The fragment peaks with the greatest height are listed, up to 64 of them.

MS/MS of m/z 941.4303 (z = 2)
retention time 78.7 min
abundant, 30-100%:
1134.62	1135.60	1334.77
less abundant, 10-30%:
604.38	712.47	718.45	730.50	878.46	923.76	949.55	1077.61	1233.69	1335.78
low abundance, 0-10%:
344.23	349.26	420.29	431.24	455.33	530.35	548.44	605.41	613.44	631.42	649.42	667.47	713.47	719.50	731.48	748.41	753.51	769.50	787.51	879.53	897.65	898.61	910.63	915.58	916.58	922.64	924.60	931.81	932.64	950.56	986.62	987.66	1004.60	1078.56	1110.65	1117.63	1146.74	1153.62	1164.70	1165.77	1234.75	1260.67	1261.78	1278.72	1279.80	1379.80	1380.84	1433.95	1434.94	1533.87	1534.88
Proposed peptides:
#1 SPYTVTVGQAC(+57.02)NPSAC(+71.04)R (prob. 70%)
#2 something else (prob. 30%)
Measured neutral mass: 1880.846 Da
Annotation: 349.26 = y2 | 420.29 = y3 | 604.38 = y5 | 718.45 = y6 | 878.46 = y7 | 949.55 = y8 | 1077.61 = y9 | 1134.62 = y10 | 1233.69 = y11 | 1334.77 = y12 | 1534.88 = y14 | 548.44 = b5 | 649.42 = b6 | 748.41 = b7 | 1004.60 = b10 | 1164.70 = b11 | 1278.72 = b12 | 1533.87 = b15 | 1117.63 = y10-NH3 | 431.24 = b4-H2O | 530.35 = b5-H2O | 631.42 = b6-H2O | 730.50 = b7-H2O | 787.51 = b8-H2O | 915.58 = b9-H2O | 986.62 = b10-H2O | 1146.74 = b11-H2O | 1260.67 = b12-H2O | 1261.78 = b12-NH3 | 605.41 = y5 isotope | 719.50 = y6 isotope | 879.53 = y7 isotope | 950.56 = y8 isotope | 1078.56 = y9 isotope | 1135.60 = y10 isotope | 1165.77 = b11 isotope | 1234.75 = y11 isotope | 1279.80 = b12 isotope | 1335.78 = y12 isotope

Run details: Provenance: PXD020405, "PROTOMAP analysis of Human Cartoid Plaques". In terms of species, the sample is from Homo sapiens. Recorded for this sample: material: carotid atherosclerotic plaque tissue; clinical group: carotid atherosclerosis; method: SDS-PAGE in-gel tryptic digest, label-free LC-MS/MS; fraction: gel band 2. The digest was prepared with trypsin. Acquired with CID fragmentation. The fragment scans are low resolution (about ±0.5 m/z).